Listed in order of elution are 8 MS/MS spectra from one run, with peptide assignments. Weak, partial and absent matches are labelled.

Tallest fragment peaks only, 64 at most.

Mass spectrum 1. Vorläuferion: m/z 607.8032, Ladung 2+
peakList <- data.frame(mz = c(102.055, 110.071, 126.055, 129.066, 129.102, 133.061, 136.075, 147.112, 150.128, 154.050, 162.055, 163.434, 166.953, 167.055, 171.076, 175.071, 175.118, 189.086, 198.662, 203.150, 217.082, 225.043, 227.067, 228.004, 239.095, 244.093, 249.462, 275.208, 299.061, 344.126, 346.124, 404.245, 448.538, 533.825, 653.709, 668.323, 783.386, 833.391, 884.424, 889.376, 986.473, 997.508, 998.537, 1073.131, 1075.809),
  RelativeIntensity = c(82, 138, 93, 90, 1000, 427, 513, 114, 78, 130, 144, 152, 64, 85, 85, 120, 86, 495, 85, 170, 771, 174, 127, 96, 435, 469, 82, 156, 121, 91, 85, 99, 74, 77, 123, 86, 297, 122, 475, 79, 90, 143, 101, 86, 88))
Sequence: SEITYTDEKK at M+1
Conf.: very high
Formula: C52H84N12O21; Bonds covered: 6 of 9; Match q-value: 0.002; Residues the ladder does not order: S1-E2, Y5-D7
What each peak is:
  129.102 y(1)-H2O+
  217.082 b(2)+
  136.075 imm(Y)
  189.086 a(2)+
  884.424 y(7)+
  783.386 y(6)+
  275.208 y(2)+
  997.508 y(8)+
  147.112 y(1)+
  404.245 y(3)+
  346.124 internal-TDE
  102.055 imm(E)

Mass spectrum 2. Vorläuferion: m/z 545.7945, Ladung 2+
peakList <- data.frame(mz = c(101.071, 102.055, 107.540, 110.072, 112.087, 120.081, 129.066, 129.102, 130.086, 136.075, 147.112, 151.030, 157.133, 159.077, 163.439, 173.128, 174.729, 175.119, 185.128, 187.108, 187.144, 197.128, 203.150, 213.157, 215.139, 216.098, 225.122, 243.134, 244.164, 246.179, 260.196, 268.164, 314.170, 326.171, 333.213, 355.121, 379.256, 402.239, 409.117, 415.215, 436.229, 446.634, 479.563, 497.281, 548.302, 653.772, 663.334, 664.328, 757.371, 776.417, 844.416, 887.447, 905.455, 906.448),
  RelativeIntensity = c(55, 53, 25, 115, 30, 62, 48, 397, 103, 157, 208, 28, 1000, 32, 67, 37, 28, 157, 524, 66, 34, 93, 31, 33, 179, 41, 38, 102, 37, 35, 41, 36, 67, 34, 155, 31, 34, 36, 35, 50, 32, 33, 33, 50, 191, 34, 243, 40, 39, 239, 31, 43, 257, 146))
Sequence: ALELDSQSVK at M+1
Conf.: very high
Formula: C46H80N12O18; Bonds covered: 7 of 9; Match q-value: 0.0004; Residues the ladder does not order: A1-L2, S6-Q7
What each peak is:
  157.133 a(2)+
  185.128 b(2)+
  129.102 y(1)-H2O+
  905.455 y(8)+
  663.334 y(6)+
  776.417 y(7)+
  147.112 y(1)+
  548.302 y(5)+
  215.139 internal-LE-CO
  333.213 y(3)+
  130.086 y(1)-NH3+
  243.134 internal-LE
  314.170 b(3)+
  187.108 internal-SV
  101.071 imm(Q)
  102.055 imm(E)
  887.447 y(8)-H2O+
  216.098 internal-SQ
  757.371 b(7)+
  225.122 internal-LE-H2O
  246.179 y(2)+
  844.416 b(8)+

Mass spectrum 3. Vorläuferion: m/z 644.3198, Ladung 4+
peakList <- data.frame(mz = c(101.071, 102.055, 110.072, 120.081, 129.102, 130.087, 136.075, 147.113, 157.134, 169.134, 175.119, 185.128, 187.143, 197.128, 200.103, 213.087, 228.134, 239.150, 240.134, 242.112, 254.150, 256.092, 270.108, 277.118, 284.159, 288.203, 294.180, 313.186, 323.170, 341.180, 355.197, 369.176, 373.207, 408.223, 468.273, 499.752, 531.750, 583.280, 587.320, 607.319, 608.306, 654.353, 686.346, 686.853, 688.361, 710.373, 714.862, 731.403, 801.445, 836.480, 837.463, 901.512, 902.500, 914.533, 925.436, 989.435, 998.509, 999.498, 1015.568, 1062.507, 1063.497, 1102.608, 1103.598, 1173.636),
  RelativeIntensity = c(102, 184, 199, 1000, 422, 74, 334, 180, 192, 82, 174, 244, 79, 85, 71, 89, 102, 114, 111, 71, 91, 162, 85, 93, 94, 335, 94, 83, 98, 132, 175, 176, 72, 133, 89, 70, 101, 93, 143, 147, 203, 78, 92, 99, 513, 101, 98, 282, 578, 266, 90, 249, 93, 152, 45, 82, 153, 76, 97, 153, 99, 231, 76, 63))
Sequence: QKPDGVFEENGPVIHQEM[Oxidation]IGGFK at M+2
Conf.: moderate
Close rivals: QKPDGVFEEN[Deamidated]GPVIHQEM[Oxidation]IGGFK at M+1 [very low]
What each peak is, assuming the first:
  120.081 b(2)-H2O++
  129.102 y(1)-H2O+
  608.306 b(6)-NH3+
  110.072 imm(H)
  102.055 imm(E)
  147.113 y(1)+
  369.176 internal-PDGV
  1062.507 y(9)+
  607.319 b(6)-H2O+
  408.223 y(4)+
  341.180 internal-KPD
  239.150 b(2)-H2O+
  240.134 b(2)-NH3+
  228.134 internal-IGG
  101.071 a(1)+
  531.750 y(9)++
  686.853 y(12)++ iso1
  714.862 y(13)++
  294.180 y(2)+
  686.346 y(12)++
  254.150 internal-GPV
  270.108 internal-PDG
  654.353 y(12)-CH4SO++
  130.087 y(1)-NH3+
  499.752 y(9)-CH4SO++
  925.436 y(8)+

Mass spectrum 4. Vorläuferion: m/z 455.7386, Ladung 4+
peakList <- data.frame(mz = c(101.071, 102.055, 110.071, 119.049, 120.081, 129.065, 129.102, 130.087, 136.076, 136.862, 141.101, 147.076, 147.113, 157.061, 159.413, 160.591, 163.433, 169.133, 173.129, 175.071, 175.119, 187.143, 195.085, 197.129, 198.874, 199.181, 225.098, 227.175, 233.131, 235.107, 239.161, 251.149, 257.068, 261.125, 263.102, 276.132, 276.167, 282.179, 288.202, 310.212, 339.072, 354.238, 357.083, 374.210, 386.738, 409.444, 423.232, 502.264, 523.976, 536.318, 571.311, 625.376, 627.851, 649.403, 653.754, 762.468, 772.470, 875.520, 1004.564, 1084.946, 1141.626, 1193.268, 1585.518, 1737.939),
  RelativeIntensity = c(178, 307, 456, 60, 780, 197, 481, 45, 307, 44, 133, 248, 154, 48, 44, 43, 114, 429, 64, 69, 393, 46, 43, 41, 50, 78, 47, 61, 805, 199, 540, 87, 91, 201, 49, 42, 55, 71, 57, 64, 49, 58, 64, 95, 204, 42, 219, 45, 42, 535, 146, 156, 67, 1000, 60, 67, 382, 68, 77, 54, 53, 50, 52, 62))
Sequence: SSDFQLHELHSHLLR at M+1
Conf.: very high
Formula: C80H123N25O24; Bonds covered: 8 of 14; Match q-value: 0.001; Residues the ladder does not order: D3-Q5, L9-H10, S11-L13
What each peak is:
  120.081 imm(F)
  110.071 imm(H)
  175.119 y(1)+
  102.055 imm(E)
  147.076 a(2)+
  101.071 imm(Q)
  625.376 y(5)+
  571.311 y(9)++
  1004.564 y(8)+
  175.071 b(2)+
  875.520 y(7)+
  627.851 y(10)++
  288.202 y(2)+
  1141.626 y(9)+
  157.061 b(2)-H2O+

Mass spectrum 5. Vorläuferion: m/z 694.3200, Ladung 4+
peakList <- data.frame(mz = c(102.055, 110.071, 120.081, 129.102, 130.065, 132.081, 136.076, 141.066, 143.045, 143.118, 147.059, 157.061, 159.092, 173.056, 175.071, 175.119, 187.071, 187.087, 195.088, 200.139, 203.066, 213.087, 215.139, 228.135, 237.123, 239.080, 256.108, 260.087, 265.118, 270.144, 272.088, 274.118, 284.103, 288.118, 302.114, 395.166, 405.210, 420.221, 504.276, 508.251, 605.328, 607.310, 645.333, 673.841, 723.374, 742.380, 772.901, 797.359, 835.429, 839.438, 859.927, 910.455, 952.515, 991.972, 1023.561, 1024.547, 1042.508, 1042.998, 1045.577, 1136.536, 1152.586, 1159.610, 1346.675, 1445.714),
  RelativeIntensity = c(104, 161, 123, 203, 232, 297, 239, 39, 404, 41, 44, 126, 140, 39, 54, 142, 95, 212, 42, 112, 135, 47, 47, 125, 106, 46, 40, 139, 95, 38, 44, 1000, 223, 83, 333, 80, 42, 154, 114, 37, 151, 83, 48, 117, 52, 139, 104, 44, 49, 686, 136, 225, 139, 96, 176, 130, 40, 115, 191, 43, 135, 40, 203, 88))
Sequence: DWSDGETYTC[+71.0371]VVGHEALPHTVTER at M+1
Conf.: high
What each peak is:
  274.118 a(2)+
  839.438 y(7)+
  302.114 b(2)+
  136.076 imm(Y)
  910.455 y(16)++
  284.103 b(2)-H2O+
  1346.675 y(12)+
  1023.561 y(9)+
  110.071 imm(H)
  420.221 y(7)++
  605.328 y(5)+
  175.119 y(1)+
  159.092 imm(W)
  952.515 y(8)+
  260.087 internal-SDG
  742.380 y(6)+
  859.927 y(15)++
  203.066 internal-SD
  1152.586 y(10)+
  673.841 y(12)++
  504.276 y(4)+
  237.123 internal-TY-CO
  772.901 y(14)++
  102.055 imm(E)
  991.972 y(17)++
  265.118 internal-TY
  187.071 internal-GE
  288.118 internal-GET
  607.310 y(16)+++
  395.166 internal-GHEA
  175.071 internal-SD-CO
  723.374 y(13)++
  645.333 y(11)++
  195.088 internal-GH
  405.210 y(3)+
  1042.508 y(18)++
  173.056 internal-DG

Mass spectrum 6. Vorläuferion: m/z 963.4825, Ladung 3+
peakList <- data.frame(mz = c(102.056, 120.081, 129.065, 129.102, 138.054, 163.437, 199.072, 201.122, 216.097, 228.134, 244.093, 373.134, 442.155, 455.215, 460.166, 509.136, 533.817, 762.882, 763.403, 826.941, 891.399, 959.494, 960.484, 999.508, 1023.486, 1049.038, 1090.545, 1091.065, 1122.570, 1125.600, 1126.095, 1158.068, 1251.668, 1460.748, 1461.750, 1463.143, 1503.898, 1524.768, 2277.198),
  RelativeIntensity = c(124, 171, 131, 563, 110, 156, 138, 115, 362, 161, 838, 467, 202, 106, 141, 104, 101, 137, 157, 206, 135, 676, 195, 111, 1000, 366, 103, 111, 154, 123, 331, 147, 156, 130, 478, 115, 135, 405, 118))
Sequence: NEESLAFVQ[Deamidated]TDKPIYKPEQTVM[Oxidation]FR at M+1
Conf.: high
Formula: C129H199N31O42S; Bonds covered: 10 of 23; Residues the ladder does not order: N1-E2, Q9-D11, P13-K16, P17-R24
What each peak is:
  1023.486 y(8)+
  244.093 b(2)+
  959.494 y(8)-CH4SO+
  373.134 b(3)+
  1524.768 y(12)+
  1049.038 y(17)++
  216.097 a(2)+
  826.941 y(13)++
  442.155 b(4)-H2O+
  120.081 imm(F)
  1122.570 y(18)++
  1158.068 y(19)++
  460.166 b(4)+
  102.056 imm(E)
  201.122 internal-SL
  999.508 y(16)++
  455.215 y(7)-NH3++

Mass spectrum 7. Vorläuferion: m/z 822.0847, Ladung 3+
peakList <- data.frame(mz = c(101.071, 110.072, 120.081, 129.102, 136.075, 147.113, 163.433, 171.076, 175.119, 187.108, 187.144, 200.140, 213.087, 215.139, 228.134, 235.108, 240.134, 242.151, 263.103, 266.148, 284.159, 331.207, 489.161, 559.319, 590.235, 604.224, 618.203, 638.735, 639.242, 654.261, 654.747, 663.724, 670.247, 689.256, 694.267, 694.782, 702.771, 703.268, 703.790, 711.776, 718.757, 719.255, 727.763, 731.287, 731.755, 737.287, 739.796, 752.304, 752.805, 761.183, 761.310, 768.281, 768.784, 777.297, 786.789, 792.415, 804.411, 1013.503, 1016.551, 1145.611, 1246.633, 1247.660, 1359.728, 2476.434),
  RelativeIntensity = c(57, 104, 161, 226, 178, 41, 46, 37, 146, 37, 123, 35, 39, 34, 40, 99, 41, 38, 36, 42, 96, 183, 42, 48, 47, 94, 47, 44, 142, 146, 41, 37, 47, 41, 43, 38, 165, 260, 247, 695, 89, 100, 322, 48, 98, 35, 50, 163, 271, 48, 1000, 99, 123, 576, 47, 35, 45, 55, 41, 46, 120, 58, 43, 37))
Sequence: ITSAPDM[Oxidation]EEILTESEIKLDGVR at M+2
Conf.: moderate
What each peak is:
  331.207 y(3)+
  175.119 y(1)+
  187.144 a(2)+
  284.159 b(3)-H2O+
  559.319 y(5)+
  1145.611 y(10)+
  1359.728 y(12)+
  215.139 b(2)+

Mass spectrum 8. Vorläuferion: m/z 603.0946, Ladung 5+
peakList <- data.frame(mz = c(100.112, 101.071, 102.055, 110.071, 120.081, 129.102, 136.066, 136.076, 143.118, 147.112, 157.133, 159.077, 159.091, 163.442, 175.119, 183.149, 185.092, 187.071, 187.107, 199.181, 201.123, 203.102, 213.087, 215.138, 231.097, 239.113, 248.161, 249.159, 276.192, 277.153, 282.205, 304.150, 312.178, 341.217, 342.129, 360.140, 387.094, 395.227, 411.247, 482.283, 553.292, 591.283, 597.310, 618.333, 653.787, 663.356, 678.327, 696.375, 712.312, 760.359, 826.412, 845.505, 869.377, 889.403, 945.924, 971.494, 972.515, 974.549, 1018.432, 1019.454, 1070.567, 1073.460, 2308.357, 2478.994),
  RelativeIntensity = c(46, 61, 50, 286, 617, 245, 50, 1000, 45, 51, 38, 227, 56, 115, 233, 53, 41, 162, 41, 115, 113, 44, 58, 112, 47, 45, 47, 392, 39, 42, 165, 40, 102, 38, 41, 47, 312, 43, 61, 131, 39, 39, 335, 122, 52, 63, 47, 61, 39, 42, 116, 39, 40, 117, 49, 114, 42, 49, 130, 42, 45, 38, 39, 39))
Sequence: YIANLGHGLYPDM[Oxidation]DPEHVGAFVDAVHR at M+2
Conf.: moderate
What each peak is:
  136.076 imm(Y)
  120.081 imm(F)
  249.159 a(2)+
  597.310 y(5)+
  110.071 imm(H)
  175.119 y(1)+
  159.077 internal-DA-CO
  187.071 internal-DA
  482.283 y(4)+
  826.412 b(8)+
  971.494 y(9)+
  312.178 y(2)+
  411.247 y(3)+
  696.375 y(6)+
  213.087 internal-PD
  102.055 imm(E)
  945.924 y(17)-NH3++
  1070.567 y(10)+
  277.153 b(2)+
  185.092 internal-PD-CO
  342.129 internal-DPE
  591.283 internal-PEHVGA

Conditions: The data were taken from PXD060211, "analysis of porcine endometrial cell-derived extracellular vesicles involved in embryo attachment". Material from Sus scrofa domesticus was analysed. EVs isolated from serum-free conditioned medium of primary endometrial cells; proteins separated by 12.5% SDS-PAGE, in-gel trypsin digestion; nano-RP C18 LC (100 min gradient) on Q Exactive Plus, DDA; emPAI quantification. Recorded for this sample: strain: primary endometrial cells; material: extracellular vesicles from cell culture medium; medium: DMEM without fetal bovine serum. The sample was digested using trypsin.